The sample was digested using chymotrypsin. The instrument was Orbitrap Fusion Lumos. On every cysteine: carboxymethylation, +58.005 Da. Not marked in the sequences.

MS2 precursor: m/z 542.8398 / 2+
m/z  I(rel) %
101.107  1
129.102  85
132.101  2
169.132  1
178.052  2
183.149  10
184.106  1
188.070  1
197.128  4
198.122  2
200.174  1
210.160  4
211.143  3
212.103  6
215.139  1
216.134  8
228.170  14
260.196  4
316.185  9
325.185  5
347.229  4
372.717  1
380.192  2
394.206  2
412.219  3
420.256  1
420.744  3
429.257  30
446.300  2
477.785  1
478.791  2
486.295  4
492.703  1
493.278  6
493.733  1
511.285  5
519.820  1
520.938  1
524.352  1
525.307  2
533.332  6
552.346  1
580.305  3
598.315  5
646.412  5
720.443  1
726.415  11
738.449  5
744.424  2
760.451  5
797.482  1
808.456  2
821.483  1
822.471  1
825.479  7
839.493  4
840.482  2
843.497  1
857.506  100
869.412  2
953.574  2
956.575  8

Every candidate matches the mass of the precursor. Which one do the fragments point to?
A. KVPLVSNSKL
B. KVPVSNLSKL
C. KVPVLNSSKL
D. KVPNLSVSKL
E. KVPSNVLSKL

It is D, KVPNLSVSKL.

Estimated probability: 99%
Fragment ions: 101.107 = a1 | 132.101 = y1 | 169.132 = internal VP-CO | 184.106 = internal PN-CO | 197.128 = internal VP | 198.122 = internal SK-H2O | 200.174 = a2 | 210.160 = b2-H2O | 211.143 = b2-NH3 | 212.103 = internal PN | 216.134 = internal SK | 228.170 = b2 | 260.196 = y2 | 325.185 = internal PNL | 347.229 = y3 | 412.219 = internal PNLS | 420.256 = y8-H2O²⁺ | 420.744 = y8-NH3²⁺ | 429.257 = y8²⁺ | 446.300 = y4 | 478.791 = y9²⁺ | 511.285 = internal PNLSV | 524.352 = a5 | 533.332 = y5 | 552.346 = b5 | 598.315 = internal PNLSVS | 646.412 = y6 | 720.443 = b7-H2O | 738.449 = b7 | 760.451 = y7 | 797.482 = a8 | 808.456 = b8-NH3 | 825.479 = b8 | 839.493 = y8-H2O | 840.482 = y8-NH3 | 857.506 = y8 | 953.574 = b9 | 956.575 = y9